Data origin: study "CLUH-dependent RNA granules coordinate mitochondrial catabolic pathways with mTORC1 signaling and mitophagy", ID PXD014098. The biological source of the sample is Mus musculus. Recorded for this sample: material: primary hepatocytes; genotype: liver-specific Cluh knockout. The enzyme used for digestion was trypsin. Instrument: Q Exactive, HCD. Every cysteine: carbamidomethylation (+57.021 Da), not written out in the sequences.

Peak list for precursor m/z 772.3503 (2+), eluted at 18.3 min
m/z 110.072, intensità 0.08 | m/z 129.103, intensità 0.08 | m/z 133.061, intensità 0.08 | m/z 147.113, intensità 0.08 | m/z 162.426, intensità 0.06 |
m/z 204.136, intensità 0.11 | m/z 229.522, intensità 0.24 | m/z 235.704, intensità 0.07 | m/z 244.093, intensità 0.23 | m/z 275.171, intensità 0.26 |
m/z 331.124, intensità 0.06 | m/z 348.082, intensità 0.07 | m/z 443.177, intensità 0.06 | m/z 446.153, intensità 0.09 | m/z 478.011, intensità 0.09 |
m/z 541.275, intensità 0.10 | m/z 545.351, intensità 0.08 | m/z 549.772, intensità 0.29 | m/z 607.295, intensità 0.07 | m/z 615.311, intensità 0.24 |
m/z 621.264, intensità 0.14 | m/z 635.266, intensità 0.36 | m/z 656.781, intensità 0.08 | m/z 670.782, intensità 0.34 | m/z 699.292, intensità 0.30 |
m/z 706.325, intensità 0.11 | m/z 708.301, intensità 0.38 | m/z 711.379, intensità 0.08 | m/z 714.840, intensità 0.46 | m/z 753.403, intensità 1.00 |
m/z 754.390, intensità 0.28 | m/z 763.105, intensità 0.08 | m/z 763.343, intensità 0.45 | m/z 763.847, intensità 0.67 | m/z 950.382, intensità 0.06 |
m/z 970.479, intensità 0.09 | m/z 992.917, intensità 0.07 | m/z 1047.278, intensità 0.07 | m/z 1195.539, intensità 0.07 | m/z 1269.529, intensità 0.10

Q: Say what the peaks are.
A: y1 +K 147.113, y2 +G 204.136, y3 +A 275.171, y5 +EH 541.275, y8 +CLR 970.479, y9^2 +Q 549.772, y10^2 +D 607.295, y12^2 +QS 714.840, b2 +DQ 244.093, b3 +S 331.124, b4 +D 446.153, b10 1269.529, b10^2 635.266, b11^2 +A 670.782, b12^2 +G 699.292, y1-H2O 129.103, y12-NH3^2 706.325, p-H2O^2 763.343, p-NH3^2 763.847, imm(H) 110.072

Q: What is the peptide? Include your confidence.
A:
* DQSDQCLREHAGK | 99%

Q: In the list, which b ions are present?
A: b2, b3, b4, b10, b11 and b12.

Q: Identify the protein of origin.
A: Methylcrotonoyl-CoA carboxylase subunit alpha, mitochondrial (Mccc1, Q99MR8), residues 181 to 193.